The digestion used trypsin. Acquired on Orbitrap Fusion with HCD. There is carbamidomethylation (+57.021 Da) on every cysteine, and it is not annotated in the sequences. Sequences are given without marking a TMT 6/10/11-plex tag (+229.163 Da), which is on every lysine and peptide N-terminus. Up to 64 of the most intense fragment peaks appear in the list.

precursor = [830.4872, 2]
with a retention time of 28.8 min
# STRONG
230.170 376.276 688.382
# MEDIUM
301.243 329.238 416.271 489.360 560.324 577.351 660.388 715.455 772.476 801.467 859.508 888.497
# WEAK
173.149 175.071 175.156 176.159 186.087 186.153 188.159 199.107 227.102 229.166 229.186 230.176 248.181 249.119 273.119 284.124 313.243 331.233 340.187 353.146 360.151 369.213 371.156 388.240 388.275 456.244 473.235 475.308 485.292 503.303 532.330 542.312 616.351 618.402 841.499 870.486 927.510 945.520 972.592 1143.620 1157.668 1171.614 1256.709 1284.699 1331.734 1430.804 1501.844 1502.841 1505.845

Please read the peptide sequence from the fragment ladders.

Neutral mass 1658.960 Da (precursor m/z 830.4872, 2+).

For the y series, read from the C-terminus and start from water plus a proton (19.018):
y1 376.276: +357.258 = K(+229.16)
y2 489.360: +113.084 = L/I
y3 618.402: +129.042 = E
y4 715.455: +97.053 = P
y5 772.476: +57.021 = G
y6 859.508: +87.032 = S
y7 972.592: +113.084 = L/I
y9 1157.668: +185.076 = a mass that would fit A + N, or G + Q
y11 1331.734: +174.066 = possibly S + S
From the final y ion to the full peptide (MH+): 328.23 = V with the terminal +229.16

Starting from a proton (1.007), the b series reads from the N-terminus:
b1 329.238: +328.231 = V with the terminal +229.16
b2 416.271: +87.033 = S
b3 503.303: +87.032 = S
b4 560.324: +57.021 = G
b5 688.382: +128.058 = Q
b6 801.467: +113.085 = L/I
b7 888.497: +87.030 = S
b8 945.520: +57.023 = G
b10 1171.614: +226.094 = a mass that would fit E + P
b11 1284.699: +113.085 = L/I
From: last b ion; to: whole peptide (MH+ - H2O); difference: 357.26 = K(+229.16)

Assigned peptide VSSGQISGPEIK, theoretical mass 1658.961 Da. Caveat: nothing in these steps tells L from I.

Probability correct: 99%
Peaks accounted for:
| m/z | ion |
|---|---|
| 376.276 | y1 +K |
| 489.360 | y2 +I |
| 618.402 | y3 +E |
| 715.455 | y4 +P |
| 772.476 | y5 +G |
| 859.508 | y6 +S |
| 972.592 | y7 +I |
| 1157.668 | y9 +GQ |
| 1331.734 | y11 +SS |
| 329.238 | b1 +V |
| 416.271 | b2 +S |
| 503.303 | b3 +S |
| 560.324 | b4 +G |
| 688.382 | b5 +Q |
| 801.467 | b6 +I |
| 888.497 | b7 +S |
| 945.520 | b8 +G |
| 1171.614 | b10 +PE |
| 1284.699 | b11 +I |
| 841.499 | y6-H2O |
| 485.292 | b3-H2O |
| 542.312 | b4-H2O |
| 870.486 | b7-H2O |
| 927.510 | b8-H2O |
| 301.243 | a1 |
| 388.275 | a2 |
| 475.308 | a3 |
| 532.330 | a4 |
| 660.388 | a5 |
| 1143.620 | a10 |
| 1256.709 | a11 |
| 175.071 | SS internal |
| 186.087 | GQ internal |
| 199.107 | PE-CO internal |
| 227.102 | PE internal |
| 273.119 | SGQ internal |
| 284.124 | GPE internal |
| 340.187 | PEI internal |
| 360.151 | SSGQ internal |
| 371.156 | SGPE internal |
| 230.170 | whole tag |